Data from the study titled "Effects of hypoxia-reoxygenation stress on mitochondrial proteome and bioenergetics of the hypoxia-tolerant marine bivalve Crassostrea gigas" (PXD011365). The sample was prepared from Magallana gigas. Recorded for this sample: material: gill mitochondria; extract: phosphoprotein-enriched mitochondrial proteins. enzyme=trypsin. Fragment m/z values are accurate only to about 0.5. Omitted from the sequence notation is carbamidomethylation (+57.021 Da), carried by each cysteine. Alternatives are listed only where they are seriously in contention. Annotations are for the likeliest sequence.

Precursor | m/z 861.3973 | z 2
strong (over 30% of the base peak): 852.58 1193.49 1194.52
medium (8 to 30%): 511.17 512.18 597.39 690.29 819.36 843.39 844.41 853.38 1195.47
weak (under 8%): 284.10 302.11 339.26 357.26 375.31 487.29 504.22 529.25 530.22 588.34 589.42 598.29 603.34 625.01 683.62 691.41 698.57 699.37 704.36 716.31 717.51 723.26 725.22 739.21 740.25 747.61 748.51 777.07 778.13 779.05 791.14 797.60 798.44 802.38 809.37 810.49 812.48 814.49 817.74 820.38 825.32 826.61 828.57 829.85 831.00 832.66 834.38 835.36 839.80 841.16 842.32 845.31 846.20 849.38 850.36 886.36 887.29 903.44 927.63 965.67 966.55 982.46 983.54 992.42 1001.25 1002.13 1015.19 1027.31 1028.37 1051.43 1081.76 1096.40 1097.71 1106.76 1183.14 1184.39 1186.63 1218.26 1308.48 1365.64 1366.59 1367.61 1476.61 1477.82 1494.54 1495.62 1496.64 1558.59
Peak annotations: y4 504.22, y6 +SV 690.29, y7 +E 819.36, y8 +Y 982.46, y10 +PN 1193.49, y10^2+ 597.39, y12 +GD 1365.64, y13 +E 1494.54, b5 529.25, y7-NH3 802.38, b5-H2O 511.17, b8-NH3 886.36, p-H2O^2+ 852.58, b5 13C 530.22, y6 13C 691.41, y7 13C 820.38, b8-NH3 13C 887.29, y8 13C 983.54, y10 13C 1194.52, y12 13C 1366.59, y13 13C 1495.62
Match: QVEGDPNYESVEEVK
P(correct): 99%
Could also be: n/a
Modified residues: none; Molecular formula: C73H112N18O30; Calculated monoisotopic mass: 1720.7792 Da; Precursor mass error: +0.5 ppm; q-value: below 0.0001; Neutral mass: 1720.780 Da; Stretches of unproven order: Q1-V2, G4-D5, P6-N7, S10-V11, E12-K15